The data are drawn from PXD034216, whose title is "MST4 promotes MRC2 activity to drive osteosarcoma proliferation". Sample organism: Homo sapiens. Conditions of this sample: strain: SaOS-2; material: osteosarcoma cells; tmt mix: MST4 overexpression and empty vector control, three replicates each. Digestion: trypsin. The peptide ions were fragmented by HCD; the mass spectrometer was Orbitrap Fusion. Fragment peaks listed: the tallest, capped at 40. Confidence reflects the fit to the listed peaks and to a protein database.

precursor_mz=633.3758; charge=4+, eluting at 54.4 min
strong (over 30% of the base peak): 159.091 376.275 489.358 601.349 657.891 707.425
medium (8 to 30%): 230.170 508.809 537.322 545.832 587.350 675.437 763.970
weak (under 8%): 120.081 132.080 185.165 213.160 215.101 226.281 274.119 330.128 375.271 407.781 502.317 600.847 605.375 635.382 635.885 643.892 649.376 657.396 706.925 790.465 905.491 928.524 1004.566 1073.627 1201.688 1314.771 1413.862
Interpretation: [TMT6plex]-K[TMT6plex]VQSDGQIVLVDDWIK[TMT6plex], almost certain, 99%
Elemental formula: C107[13C]12H195N24[15N]3O32
Monoisotopic mass: 2529.4775 Da
Error: -1.3 ppm
Share of listed intensity explained: 82%
Cleavages seen: 12 of 15
Species: Homo sapiens
Residues the ladder does not order: K1-Q3, S4-D5
Peak identities: b7++ = 601.349, b8++ = 657.891, y1 = 376.275, Imm-W = 159.091, y2 = 489.358, b9++ = 707.425, b5++ = 508.809, y3 = 675.437, b6++ = 537.322, b10++ = 763.970, tag ion = 230.170, y5 = 905.491, y4 = 790.465, IV-CO internal = 185.165, b7 = 1201.688, b3++ = 407.781, y6 = 1004.566, IV internal = 213.160, b8 = 1314.771, VDD internal = 330.128, b8-NH3++ = 649.376, VD internal = 215.101, b6 = 1073.627, b13++ = 928.524